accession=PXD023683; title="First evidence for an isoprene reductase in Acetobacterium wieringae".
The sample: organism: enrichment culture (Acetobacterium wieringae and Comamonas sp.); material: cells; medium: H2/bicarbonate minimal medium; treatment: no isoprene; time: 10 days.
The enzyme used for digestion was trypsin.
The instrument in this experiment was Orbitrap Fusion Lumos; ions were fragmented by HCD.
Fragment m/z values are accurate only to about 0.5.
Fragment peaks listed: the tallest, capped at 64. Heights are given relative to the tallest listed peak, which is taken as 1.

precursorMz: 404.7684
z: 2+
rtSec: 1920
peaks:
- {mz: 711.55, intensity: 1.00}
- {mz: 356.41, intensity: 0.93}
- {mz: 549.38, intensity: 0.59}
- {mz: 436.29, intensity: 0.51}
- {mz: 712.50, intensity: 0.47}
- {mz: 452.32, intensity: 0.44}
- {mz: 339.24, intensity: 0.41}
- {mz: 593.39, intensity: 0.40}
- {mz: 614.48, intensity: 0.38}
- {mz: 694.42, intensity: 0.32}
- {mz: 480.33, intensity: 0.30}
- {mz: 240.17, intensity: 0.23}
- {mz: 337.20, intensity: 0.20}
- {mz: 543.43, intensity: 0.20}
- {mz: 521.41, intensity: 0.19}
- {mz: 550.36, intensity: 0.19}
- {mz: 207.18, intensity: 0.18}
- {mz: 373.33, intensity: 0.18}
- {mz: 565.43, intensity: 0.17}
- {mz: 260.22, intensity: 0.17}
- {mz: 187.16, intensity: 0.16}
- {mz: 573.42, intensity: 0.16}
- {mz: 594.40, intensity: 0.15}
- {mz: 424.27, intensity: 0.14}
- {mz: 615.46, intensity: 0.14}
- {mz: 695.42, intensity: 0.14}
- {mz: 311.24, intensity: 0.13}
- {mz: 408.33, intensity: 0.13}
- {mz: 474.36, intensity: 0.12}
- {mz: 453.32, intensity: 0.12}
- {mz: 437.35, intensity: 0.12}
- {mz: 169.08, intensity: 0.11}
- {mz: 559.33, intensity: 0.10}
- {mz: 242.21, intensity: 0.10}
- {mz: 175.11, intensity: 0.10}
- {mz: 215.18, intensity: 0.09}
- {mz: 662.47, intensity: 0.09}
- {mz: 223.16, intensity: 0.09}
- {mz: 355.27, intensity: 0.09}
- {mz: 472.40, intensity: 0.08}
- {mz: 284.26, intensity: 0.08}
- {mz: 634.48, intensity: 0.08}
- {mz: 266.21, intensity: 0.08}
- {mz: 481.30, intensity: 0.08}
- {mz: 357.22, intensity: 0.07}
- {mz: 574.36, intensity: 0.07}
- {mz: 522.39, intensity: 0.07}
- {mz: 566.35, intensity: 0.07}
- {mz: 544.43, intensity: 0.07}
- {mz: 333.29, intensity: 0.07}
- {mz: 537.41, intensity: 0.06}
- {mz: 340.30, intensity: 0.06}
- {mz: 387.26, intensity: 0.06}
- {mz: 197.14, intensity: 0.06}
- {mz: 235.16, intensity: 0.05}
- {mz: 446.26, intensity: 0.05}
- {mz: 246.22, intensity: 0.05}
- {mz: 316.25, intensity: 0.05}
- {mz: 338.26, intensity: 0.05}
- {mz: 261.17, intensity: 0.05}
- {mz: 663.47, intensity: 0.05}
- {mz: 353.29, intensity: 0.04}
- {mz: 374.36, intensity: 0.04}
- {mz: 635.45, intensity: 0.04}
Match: PPAAVLLK
Posterior probability: 0.99
PTMs: none
Elemental formula: C39H69N9O9
Peaks accounted for: [(711.55, "y7"), (356.41, "y7(2+)"), (549.38, "b6"), (436.29, "b5"), (712.50, "y7 13C"), (614.48, "y6"), (337.20, "b4"), (543.43, "y5"), (521.41, "a6"), (550.36, "b6 13C"), (373.33, "y3"), (260.22, "y2"), (615.46, "y6 13C"), (408.33, "a5"), (437.35, "b5 13C"), (242.21, "y2-H2O"), (662.47, "b7"), (355.27, "y3-H2O"), (472.40, "y4"), (634.48, "a7"), (266.21, "b3"), (544.43, "y5 13C"), (663.47, "b7 13C"), (374.36, "y3 13C")]